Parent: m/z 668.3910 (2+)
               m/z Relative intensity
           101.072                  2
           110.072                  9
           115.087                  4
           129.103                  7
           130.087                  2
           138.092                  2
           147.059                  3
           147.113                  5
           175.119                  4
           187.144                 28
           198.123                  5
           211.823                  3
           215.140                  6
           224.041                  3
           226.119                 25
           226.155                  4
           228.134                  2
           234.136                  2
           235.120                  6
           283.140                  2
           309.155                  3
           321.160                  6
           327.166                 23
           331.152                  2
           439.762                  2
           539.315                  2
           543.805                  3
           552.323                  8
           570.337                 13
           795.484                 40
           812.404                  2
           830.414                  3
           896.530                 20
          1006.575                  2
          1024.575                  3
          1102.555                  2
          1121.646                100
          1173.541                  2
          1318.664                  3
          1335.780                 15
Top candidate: TLPQTPKPGLQR, 99%
Precursor error: +0.3 ppm
Cleavages seen: 5 of 11
Protein match: DNA gyrase subunit B (gyrB, P05652)
Location: 561-572
What each peak is:
m/z 101.07: immonium Q
m/z 175.12: y1
m/z 187.14: a2
m/z 198.12: int. PQ-28
m/z 215.14: b2
m/z 226.12: int. PQ
m/z 226.16: int. PK
m/z 309.16: int. PQT-18
m/z 327.17: int. PQT
m/z 439.76: y8-18(2+)
m/z 552.32: y10-18(2+)
m/z 570.34: y5
m/z 795.48: y7
m/z 896.53: y8
m/z 1006.58: y9-18
m/z 1121.65: y10
m/z 1335.78: parent

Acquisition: In terms of species, the sample is from Bacillus subtilis subsp. subtilis str. 168. Sample conditions: strain: 168. Peptides were generated by digestion with trypsin. Note that the instrument was Q Exactive.